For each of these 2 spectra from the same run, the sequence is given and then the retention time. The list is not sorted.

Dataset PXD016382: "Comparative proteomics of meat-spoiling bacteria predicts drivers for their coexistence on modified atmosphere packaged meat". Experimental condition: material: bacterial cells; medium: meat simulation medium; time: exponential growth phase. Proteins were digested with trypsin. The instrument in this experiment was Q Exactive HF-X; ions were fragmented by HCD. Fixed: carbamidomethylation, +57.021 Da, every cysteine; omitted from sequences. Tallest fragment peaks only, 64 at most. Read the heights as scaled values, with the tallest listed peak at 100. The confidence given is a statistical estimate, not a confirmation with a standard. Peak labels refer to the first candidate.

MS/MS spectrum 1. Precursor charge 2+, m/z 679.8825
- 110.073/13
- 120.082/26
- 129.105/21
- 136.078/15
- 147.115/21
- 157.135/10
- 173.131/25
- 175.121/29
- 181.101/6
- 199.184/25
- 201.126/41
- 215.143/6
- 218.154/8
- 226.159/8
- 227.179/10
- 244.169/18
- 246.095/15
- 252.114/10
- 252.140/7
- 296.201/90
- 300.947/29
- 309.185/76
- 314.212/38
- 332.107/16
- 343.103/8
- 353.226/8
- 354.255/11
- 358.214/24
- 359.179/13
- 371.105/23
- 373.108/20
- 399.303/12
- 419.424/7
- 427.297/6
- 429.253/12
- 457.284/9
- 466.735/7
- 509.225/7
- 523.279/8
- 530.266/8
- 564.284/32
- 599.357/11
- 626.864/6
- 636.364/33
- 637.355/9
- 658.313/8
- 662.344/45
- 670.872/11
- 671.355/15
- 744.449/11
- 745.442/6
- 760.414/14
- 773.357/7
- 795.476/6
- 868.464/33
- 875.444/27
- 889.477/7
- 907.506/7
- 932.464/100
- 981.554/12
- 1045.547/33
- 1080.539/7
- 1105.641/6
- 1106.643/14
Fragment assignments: {"129.105": "y1-H2O", "147.115": "y1", "173.131": "a2", "199.184": "int(II-CO)", "201.126": "b2", "226.159": "y2-H2O", "227.179": "int(II)", "244.169": "y2", "296.201": "b3-H2O", "314.212": "b3", "358.214": "y3", "399.303": "a4", "427.297": "b4", "457.284": "y4", "466.735": "y9(2+)", "523.279": "y10(2+)", "670.872": "p-H2O(2+)", "760.414": "y7", "868.464": "y9-CH4SO", "875.444": "y8", "932.464": "y9", "981.554": "y10-CH4SO", "1045.547": "y10"}
Suggested sequence: LSIIGN(+0.98)GM(+15.99)VVNPK
Match confidence: almost certain
Elution time: 46.1 minutes

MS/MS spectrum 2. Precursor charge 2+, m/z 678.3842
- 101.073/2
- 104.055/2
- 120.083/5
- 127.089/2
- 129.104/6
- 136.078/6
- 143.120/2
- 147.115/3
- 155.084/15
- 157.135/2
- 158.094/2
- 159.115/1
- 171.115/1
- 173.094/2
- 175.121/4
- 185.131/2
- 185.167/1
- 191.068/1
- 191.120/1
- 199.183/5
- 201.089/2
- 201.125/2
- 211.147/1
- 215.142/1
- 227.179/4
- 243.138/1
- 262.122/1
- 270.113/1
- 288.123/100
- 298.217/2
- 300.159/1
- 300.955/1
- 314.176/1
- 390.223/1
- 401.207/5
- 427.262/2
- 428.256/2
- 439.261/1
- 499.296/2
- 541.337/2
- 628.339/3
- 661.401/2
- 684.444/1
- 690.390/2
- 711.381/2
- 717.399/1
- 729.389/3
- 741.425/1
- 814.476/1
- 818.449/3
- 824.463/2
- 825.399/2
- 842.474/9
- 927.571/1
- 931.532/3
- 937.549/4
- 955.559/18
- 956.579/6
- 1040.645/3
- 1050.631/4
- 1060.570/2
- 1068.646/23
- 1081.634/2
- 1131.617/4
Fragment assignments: {"127.089": "int(PG-CO)", "155.084": "int(PG)", "157.135": "int(IA-CO)", "173.094": "int(AE-CO)", "185.131": "int(IA)", "191.068": "y2", "199.183": "int(IL-CO)", "201.089": "int(AE)", "211.147": "int(LP)", "215.142": "int(TI)", "227.179": "int(IL)", "243.138": "int(EI)", "270.113": "y3-H2O", "288.123": "y3", "300.159": "int(GEI)", "314.176": "int(EIA)", "401.207": "y4", "428.256": "b4", "499.296": "b5", "628.339": "b6", "711.381": "b7-H2O", "729.389": "b7", "814.476": "a8", "824.463": "b8-H2O", "842.474": "b8", "937.549": "b9-H2O", "955.559": "b9", "1040.645": "a10", "1050.631": "b10-H2O", "1068.646": "b10"}
Suggested sequence: KGEIAETILLPGD
Match confidence: almost certain
Elution time: 53.1 minutes